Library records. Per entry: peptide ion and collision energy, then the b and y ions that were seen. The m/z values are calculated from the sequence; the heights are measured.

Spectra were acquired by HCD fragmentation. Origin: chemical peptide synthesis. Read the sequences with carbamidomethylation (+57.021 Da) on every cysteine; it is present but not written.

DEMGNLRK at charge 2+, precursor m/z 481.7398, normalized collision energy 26
147.113 7 y(1)
245.077 91 b(2)
294.185 4 y(5)(2+)
303.214 6 y(2)
359.705 82 y(6)(2+)
376.117 5 b(3)
408.687 1 b(7)(2+)
416.298 7 y(3)
424.226 35 y(7)(2+)
433.139 2 b(4)
530.341 11 y(4)
587.362 100 y(5)
718.403 83 y(6)
816.367 7 b(7)

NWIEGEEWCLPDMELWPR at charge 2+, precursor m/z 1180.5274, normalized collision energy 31
175.119 7 y(1)
272.172 42 y(2)
301.130 53 b(2)
414.214 33 b(3)
458.251 13 y(3)
543.256 4 b(4)
571.335 12 y(4)
700.378 2 y(5)
729.320 3 b(6)
831.418 25 y(6)
858.363 2 b(7)
946.445 2 y(7)
1043.498 100 y(8)
1156.582 27 y(9)
1316.613 39 y(10)
1502.692 22 y(11)
1631.734 9 y(12)
1817.799 9 y(14)
1946.841 4 y(15)

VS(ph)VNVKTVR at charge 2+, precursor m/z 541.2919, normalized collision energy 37
175.119 25 y(1)
252.169 2 y(4)(2+)
274.187 8 y(2)
301.703 7 y(5)(2+)
358.724 27 y(6)(2+)
375.235 43 y(3)
408.259 4 y(7)(2+)
503.330 100 y(4)
602.398 50 y(5)
716.441 64 y(6)
815.510 4 y(7)

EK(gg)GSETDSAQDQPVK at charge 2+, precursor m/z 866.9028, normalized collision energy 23
147.113 13 y(1)
343.234 71 y(3)
372.188 60 b(2)
429.209 8 b(3)
471.293 37 y(4)
516.241 8 b(4)
586.320 18 y(5)
645.284 16 b(5)
714.378 20 y(6)
746.332 12 b(6)
785.415 13 y(7)
793.850 11 b(14)(2+)
802.382 21 y(14)(2+)
861.358 21 b(7)
872.447 45 y(8)
948.391 5 b(8)
987.474 27 y(9)
1019.428 7 b(9)
1088.522 49 y(10)
1147.486 6 b(10)
1217.564 27 y(11)
1262.513 31 b(11)
1304.596 22 y(12)
1361.618 100 y(13)
1390.572 23 b(12)

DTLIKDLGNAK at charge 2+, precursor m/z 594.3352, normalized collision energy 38
147.113 47 y(1)
217.082 100 b(2)
218.150 48 y(2)
330.166 52 b(3)
332.193 18 y(3)
373.214 18 y(7)(2+)
389.214 47 y(4)
429.756 12 y(8)(2+)
443.250 10 b(4)
486.298 10 y(9)(2+)
502.298 67 y(5)
536.822 7 y(10)(2+)
617.325 78 y(6)
686.372 13 b(6)
745.420 98 y(7)
799.456 3 b(7)
856.477 5 b(8)
858.504 45 y(8)
970.520 3 b(9)
971.588 10 y(9)

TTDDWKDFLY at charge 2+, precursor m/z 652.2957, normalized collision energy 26
182.081 100 y(1)
203.103 57 b(2)
295.165 22 y(2)
318.130 7 b(3)
431.682 2 b(7)(2+)
433.157 15 b(4)
505.217 10 b(8)(2+)
601.772 3 y(9)(2+)
619.236 13 b(5)
685.356 18 y(5)
747.331 4 b(6)
862.358 12 b(7)
871.435 18 y(6)
986.462 16 y(7)
1009.426 81 b(8)
1101.489 76 y(8)
1122.510 77 b(9)
1202.536 5 y(9)

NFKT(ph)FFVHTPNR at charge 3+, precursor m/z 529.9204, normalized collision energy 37
175.119 33 y(1)
262.119 9 b(2)
312.664 33 y(5)(2+)
362.198 6 y(6)(2+)
386.215 96 y(3)
487.262 100 y(4)
509.267 10 y(8)(2+)
624.321 88 y(5)
723.390 35 y(6)
870.458 26 y(7)
1017.526 30 y(8)

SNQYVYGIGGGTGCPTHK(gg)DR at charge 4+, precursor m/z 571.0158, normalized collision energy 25
175.119 1 y(1)
202.082 2 b(2)
290.146 1 y(2)
330.141 3 b(3)
414.860 2 y(10)(3+)
434.225 2 y(6)(2+)
452.874 3 y(12)(3+)
490.569 3 y(13)(3+)
493.204 4 b(4)
514.241 1 y(7)(2+)
532.284 2 y(3)
542.751 14 y(8)(2+)
563.930 4 y(15)(3+)
592.273 9 b(5)
593.275 9 y(9)(2+)
621.786 12 y(10)(2+)
650.297 30 y(11)(2+)
651.307 4 y(17)(3+)
669.343 1 y(4)
678.807 100 y(12)(2+)
735.349 4 y(13)(2+)
755.336 4 b(6)
763.860 9 y(14)(2+)
812.357 24 b(7)
845.392 4 y(15)(2+)
867.443 6 y(6)
925.441 3 b(8)

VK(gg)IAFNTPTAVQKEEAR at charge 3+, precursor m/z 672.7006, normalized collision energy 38
175.119 24 y(1)
188.103 8 y(3)(2+)
246.156 26 y(2)
342.214 10 b(2)
375.199 12 y(3)
430.235 7 y(7)(2+)
455.298 7 b(3)
465.754 6 y(8)(2+)
504.241 16 y(4)
516.278 6 y(9)(2+)
526.335 5 b(4)
564.804 30 y(10)(2+)
615.328 11 y(11)(2+)
632.336 31 y(5)
673.403 9 b(5)
745.884 3 y(13)(2+)
760.395 46 y(6)
781.402 4 y(14)(2+)
787.446 6 b(6)
859.463 33 y(7)
888.494 5 b(7)
930.500 31 y(8)
1031.548 28 y(9)
1128.601 100 y(10)
1229.648 9 y(11)
1343.691 8 y(12)
1490.760 3 y(13)

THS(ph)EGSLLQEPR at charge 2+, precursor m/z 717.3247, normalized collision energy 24
175.119 2 y(1)
239.114 100 b(2)
272.172 50 y(2)
401.214 21 y(3)
406.112 9 b(3)
529.273 22 y(4)
535.155 13 b(4)
592.176 7 b(5)
642.357 24 y(5)
666.801 37 y(11)(2+)
679.208 6 b(6)
755.441 15 y(6)
792.292 10 b(7)
842.473 10 y(7)
899.495 38 y(8)
905.376 15 b(8)
1028.537 28 y(9)
1033.435 14 b(9)
1162.478 26 b(10)
1195.535 80 y(10)